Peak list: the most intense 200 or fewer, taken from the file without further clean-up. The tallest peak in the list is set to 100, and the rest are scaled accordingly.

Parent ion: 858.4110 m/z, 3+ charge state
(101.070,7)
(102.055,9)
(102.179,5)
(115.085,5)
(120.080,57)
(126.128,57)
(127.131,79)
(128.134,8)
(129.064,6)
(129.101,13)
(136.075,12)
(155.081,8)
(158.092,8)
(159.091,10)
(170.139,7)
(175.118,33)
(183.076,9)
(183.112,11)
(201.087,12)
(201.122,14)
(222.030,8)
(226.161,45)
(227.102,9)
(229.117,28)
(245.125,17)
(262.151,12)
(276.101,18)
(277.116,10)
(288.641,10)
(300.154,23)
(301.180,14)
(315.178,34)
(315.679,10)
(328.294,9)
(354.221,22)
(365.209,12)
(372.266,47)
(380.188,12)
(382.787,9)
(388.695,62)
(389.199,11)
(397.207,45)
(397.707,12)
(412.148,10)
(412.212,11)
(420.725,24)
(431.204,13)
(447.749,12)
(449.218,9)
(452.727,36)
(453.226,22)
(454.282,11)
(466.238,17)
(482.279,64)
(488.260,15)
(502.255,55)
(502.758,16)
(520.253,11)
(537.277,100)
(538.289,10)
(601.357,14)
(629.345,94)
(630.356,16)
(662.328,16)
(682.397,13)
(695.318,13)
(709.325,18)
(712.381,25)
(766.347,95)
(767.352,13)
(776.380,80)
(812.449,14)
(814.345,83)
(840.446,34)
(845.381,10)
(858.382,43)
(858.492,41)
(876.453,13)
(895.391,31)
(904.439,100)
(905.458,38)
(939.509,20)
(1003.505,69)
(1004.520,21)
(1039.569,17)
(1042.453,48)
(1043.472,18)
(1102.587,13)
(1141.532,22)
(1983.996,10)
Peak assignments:
mz,ion
175.118,y1 +R
262.151,y2 +S
466.238,y4 +GF
537.277,y5 +A
709.325,y7 +GD
766.347,y8 +G
895.391,y9 +E
1042.453,y10 +F
1141.532,y11 +V
904.439,b15 2+
158.092,y1-NH3
245.125,y2-NH3
449.218,y4-NH3
520.253,y5-NH3
380.188,b6-H2O 2+
300.154,int VEA
101.070,imm(Q)
102.055,imm(E)
120.080,imm(F)
767.352,y8 iso1
Proposed peptide: NKQQFMQVVEAEVFEGGDAGFSR
Confidence: probable, 90%
Mods: none; Formula: C112H169N31O37S; Cleavages seen: 9 of 22; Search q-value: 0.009; Protein: EF-hand domain-containing protein (KCV87_01120, A0AA45L7K1); Location: 77-99; Species: Actinosynnema pretiosum; Precursor neutral mass: 2572.211 Da; Termini: one end was not made by the enzyme; Order not shown by the fragments: N1-E12, G17-D18, G20-F21

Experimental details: Source species: Actinosynnema pretiosum. The study asks which proteins of the ansamitocin P-3 (AP-3) producer Actinosynnema pretiosum bind its own product. Cell lysates were photo-crosslinked with an AP-3-derived diazirine-alkyne probe (QG-YNE) or a control probe lacking AP-3 (dead-YNE), enriched on streptavidin, and compared by TMT 2-plex in three assays with different UV exposure times. Sample details: strain: ATCC 31280; material: mycelium cell lysate; genotype: wild type; extract: photoaffinity probe pull-down, streptavidin enrichment; tmt mix: dead-YNE control probe (126) and QG-YNE AP-3 probe (127). Protease used: trypsin. These are HCD spectra acquired on Orbitrap Fusion Lumos.